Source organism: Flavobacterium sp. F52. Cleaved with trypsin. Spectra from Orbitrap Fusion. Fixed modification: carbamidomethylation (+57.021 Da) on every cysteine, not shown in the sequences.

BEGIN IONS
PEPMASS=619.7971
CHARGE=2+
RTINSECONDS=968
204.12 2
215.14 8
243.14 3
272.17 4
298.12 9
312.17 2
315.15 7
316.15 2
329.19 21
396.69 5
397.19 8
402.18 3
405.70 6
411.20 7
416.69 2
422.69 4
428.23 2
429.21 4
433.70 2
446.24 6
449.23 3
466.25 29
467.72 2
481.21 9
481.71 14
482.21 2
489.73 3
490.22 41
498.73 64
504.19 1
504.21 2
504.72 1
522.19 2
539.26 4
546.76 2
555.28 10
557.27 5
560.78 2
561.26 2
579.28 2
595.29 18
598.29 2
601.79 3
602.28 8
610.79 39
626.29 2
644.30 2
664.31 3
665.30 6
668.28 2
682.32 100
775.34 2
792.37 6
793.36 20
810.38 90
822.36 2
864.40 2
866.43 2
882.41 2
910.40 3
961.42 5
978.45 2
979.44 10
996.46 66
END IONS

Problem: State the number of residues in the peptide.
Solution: 10 residues long.

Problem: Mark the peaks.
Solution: y2 272.17; y3 329.19; y4 466.25; y5 595.29; y6 682.32; y7 810.38; y7 2+ 405.70; y8 996.46; y8 2+ 498.73; y9 2+ 555.28; b2 243.14; b3 429.21; b4 557.27; b5 644.30; b7 910.40; y3-NH3 312.17; y4-NH3 449.23; y6-H2O 664.31; y6-NH3 665.30; y7-H2O 792.37; y7-NH3 793.36; y7-H2O 2+ 396.69; y7-NH3 2+ 397.19; y8-H2O 978.45; y8-NH3 979.44; y8-H2O 2+ 489.73; y8-NH3 2+ 490.22; y9-NH3 2+ 546.76; b3-H2O 411.20; b4-H2O 539.26; b5-H2O 626.29; a2 215.14; a7 882.41; precursor-H2O 2+ 610.79; internal WQS 402.18; internal IWQ 428.23

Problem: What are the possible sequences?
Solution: EIWQSEHGPR
P(correct): 0.95

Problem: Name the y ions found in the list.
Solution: y2, y3, y4, y5, y6, y7, y8 and y9.

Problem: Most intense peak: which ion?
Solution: The signal at m/z 682.32 is annotated y6: the last 6 residues (SEHGPR), charge 1+.

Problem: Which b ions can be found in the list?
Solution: b2, b3, b4, b5 and b7.